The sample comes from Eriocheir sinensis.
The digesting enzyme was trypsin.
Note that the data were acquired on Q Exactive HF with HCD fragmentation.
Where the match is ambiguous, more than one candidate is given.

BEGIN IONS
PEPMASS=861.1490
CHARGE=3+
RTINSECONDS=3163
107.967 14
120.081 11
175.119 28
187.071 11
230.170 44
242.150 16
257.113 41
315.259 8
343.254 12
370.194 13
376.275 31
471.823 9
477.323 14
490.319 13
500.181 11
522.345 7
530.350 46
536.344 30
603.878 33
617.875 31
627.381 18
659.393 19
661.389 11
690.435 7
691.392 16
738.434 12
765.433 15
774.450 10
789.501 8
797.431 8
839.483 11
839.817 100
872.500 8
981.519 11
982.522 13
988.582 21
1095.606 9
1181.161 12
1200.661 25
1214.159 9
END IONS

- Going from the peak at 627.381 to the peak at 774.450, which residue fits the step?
  The distance between the peaks is 147.069, which fits the residue mass of phenylalanine (F), 147.068.

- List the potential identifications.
  [+229.1629]-ILK[+229.1629]EEYM[+15.9949]PN[+0.9840]TLFPLLER
Probability: 98%

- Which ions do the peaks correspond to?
  175.12: y1, 627.38: y5, 774.45: y6, 988.58: y8, 1200.66: y10, 343.25: b1, 471.82: b4²⁺, 536.34: b5²⁺, 617.88: b6²⁺, 691.39: b7²⁺, 797.43: b9²⁺, 315.26: a1, 839.82: parent-CH4SO³⁺, 120.08: imm. F, 230.17: whole tag

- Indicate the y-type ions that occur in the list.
  y1, y5, y6, y8 and y10.

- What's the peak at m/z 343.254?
  The ion at m/z 343.254 is b1, corresponding to the first residue (I), charge 1+.

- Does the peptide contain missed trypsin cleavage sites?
  1, located after K3.

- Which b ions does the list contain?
  b1, b4, b5, b6, b7 and b9.